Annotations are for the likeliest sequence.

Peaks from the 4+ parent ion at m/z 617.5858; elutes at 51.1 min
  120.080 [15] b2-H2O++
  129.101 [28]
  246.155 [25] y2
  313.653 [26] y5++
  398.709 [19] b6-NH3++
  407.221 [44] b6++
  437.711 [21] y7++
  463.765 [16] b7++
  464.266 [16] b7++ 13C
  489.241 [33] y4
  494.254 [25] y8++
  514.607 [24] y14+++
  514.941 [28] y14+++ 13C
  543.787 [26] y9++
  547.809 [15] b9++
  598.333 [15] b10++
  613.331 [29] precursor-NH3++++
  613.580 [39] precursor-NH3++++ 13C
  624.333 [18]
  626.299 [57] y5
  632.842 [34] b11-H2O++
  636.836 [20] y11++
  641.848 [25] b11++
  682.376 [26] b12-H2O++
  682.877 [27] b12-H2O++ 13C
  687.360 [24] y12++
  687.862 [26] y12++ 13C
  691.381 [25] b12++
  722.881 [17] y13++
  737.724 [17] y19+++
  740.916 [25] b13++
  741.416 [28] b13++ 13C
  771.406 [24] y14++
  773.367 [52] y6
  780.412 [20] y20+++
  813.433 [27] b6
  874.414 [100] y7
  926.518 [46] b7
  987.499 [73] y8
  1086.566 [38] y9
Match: KQWRVDLPATSVVITFHNEAR (confidence 99%)
Modified residues: none; Chemical formula: C111H175N33O31; Monoisotopic mass: 2466.3132 Da; Error: +0.4 ppm; Explained intensity: 96%; Bond coverage: 15 of 20; Protein's organism: Homo sapiens; Order not fixed by the main ion series: W3-D6, N18-E19, A20-R21

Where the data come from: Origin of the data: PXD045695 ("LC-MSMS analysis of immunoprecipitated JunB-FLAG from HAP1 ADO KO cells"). Sample source (organism): Homo sapiens. Sample details: strain: HAP1; material: cells; genotype: ADO knockout, transfected with JUNB-FLAG plasmid; health: chronic myelogenous leukemia derived cell line; treatment: non-targeting control siRNA; dose: 25 nM siRNA; medium: IMDM; extract: JUNB-FLAG immunoprecipitation (Flag-Trap), Arg-C digest. Instrument used: Orbitrap Eclipse. Fragmentation used: HCD.